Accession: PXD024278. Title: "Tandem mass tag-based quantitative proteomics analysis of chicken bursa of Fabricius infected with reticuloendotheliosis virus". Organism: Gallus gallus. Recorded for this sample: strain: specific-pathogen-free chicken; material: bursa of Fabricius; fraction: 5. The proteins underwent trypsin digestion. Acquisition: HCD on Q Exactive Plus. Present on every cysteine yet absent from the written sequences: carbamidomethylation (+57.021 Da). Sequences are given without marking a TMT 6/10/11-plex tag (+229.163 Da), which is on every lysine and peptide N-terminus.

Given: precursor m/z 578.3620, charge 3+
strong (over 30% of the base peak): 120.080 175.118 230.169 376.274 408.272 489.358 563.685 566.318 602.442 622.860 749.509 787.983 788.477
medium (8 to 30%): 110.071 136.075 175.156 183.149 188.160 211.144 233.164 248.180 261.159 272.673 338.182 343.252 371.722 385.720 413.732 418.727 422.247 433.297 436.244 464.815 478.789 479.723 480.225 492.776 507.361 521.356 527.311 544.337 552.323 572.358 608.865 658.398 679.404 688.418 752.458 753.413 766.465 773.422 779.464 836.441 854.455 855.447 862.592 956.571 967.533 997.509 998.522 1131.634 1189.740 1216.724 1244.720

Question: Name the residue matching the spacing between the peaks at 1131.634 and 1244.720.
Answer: A difference of 113.086 is observed; it matches leucine or isoleucine (L/I), residue mass 113.084.

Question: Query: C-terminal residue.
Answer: Residue: lysine (K).

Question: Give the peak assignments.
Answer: {"230.169": "tag ion", "376.274": "y1", "489.358": "y2", "566.318": "b8(2+)", "749.509": "y4", "120.080": "imm. F", "622.860": "b9(2+)", "602.442": "y3", "385.720": "b5(2+)", "854.455": "b6-17", "527.311": "b3-17", "679.404": "b10(2+)", "272.673": "b3(2+)", "572.358": "prec-18(3+)", "1131.634": "b8", "436.244": "b6(2+)", "1244.720": "b9", "862.592": "y5", "753.413": "b5-17", "233.164": "int. IF-28", "967.533": "b7-17", "1189.740": "y8", "1216.724": "a9", "261.159": "int. IF", "544.337": "b3"}

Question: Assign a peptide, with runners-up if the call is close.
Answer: ASRPETIFLLK
ID confidence: secure